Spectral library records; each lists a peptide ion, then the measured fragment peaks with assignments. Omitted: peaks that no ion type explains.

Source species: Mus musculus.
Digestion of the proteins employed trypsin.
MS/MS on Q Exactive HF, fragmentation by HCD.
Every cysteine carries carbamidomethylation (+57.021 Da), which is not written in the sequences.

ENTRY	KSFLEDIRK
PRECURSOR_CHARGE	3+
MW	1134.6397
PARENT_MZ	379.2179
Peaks
120.080=67% (imm. F)
129.102=51% (y1-H2O+)
130.086=21% (y1-NH3+)
147.112=17% (y1+)
199.107=12% (b2-NH3+)
208.652=32% (y3++)
286.186=14% (y2-NH3+)
303.212=30% (y2+)
346.174=18% (b3-NH3+)
363.201=12% (b3+)
416.296=100% (y3+)
476.284=12% (b4+)
531.324=47% (y4+)
642.354=15% (y5-H2O+)
660.364=58% (y5+)
773.447=43% (y6+)
//
Conf.: 0.99

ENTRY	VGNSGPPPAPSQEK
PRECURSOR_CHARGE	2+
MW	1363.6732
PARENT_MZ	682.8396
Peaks
129.102=100% (a2+)
130.086=33% (y1-NH3+)
147.113=51% (y1+)
157.096=7% (b2+)
271.140=8% (b3+)
427.217=30% (y8++)
475.748=20% (y9++)
588.292=46% (y5+)
756.381=42% (y7+)
853.435=64% (y8+)
950.483=44% (y9+)
1007.521=21% (y10+)
//
Conf.: 0.99

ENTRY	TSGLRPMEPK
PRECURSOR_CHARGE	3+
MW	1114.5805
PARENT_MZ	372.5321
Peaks
129.102=94% (y1-H2O+)
130.086=47% (y1-NH3+)
147.112=83% (y1+)
161.092=35% (a2+)
226.154=24% (y2-H2O+)
244.165=100% (y2+)
327.212=12% (internal GLR)
355.199=10% (y3-H2O+)
464.255=11% (y8++)
507.767=11% (y9++)
743.382=29% (b7+)
//
Conf.: 0.99

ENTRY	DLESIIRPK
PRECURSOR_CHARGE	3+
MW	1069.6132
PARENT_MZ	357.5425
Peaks
129.102=21% (y1-H2O+)
130.086=9% (y1-NH3+)
147.112=14% (y1+)
201.122=100% (a2+)
215.138=10% (internal LE-CO)
229.117=7% (b2+)
243.133=8% (internal LE)
244.164=13% (y2+)
270.190=6% (internal IR)
400.265=25% (y3+)
412.750=9% (y7-H2O++)
513.350=41% (y4+)
626.426=13% (y5+)
713.465=7% (y6+)
//
Conf.: 0.99

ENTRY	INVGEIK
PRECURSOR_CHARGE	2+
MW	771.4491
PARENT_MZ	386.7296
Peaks
129.102=83% (y1-H2O+)
130.086=51% (y1-NH3+)
147.112=75% (y1+)
211.107=23% (b2-NH3+)
228.133=44% (b2+)
260.196=79% (y2+)
286.138=45% (internal VGE)
371.228=23% (y3-H2O+)
400.180=26% (internal NVGE)
446.260=73% (y4+)
545.325=46% (y5+)
642.342=45% (y6-NH3+)
659.368=100% (y6+)
//
Conf.: 0.99